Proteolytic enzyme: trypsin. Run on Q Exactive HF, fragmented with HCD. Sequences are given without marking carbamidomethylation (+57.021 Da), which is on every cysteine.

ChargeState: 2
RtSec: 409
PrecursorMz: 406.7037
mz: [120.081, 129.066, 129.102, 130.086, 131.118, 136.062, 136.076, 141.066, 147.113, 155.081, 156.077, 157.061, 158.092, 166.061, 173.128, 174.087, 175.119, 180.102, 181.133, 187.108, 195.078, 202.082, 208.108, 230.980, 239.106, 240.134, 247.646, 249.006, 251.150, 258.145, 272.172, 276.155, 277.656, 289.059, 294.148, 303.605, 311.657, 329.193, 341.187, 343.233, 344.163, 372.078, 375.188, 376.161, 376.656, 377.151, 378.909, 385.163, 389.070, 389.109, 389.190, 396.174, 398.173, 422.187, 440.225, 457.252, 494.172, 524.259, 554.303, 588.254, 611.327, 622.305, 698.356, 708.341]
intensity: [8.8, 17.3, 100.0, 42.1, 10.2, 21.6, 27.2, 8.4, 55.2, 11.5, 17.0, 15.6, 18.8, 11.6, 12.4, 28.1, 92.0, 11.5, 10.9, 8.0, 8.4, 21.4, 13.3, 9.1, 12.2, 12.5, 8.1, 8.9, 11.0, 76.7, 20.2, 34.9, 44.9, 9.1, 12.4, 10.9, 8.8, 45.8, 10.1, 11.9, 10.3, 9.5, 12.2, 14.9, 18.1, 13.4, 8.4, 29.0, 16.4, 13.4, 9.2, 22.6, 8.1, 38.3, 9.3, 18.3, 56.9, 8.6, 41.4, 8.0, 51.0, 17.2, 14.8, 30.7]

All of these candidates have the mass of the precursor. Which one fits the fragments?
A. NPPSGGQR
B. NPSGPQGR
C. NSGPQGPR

NSGPQGPR, option C. Ion types: b and y; matched: 2 for A, 3 for B and 9 for C.

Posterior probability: 99%
Assigned peaks: 175.12 (y1); 272.17 (y2); 329.19 (y3); 457.25 (y4); 554.30 (y5); 277.66 (y5^2); 611.33 (y6); 698.36 (y7); 202.08 (b2); 158.09 (y1-NH3); 440.23 (y4-NH3); 174.09 (a2)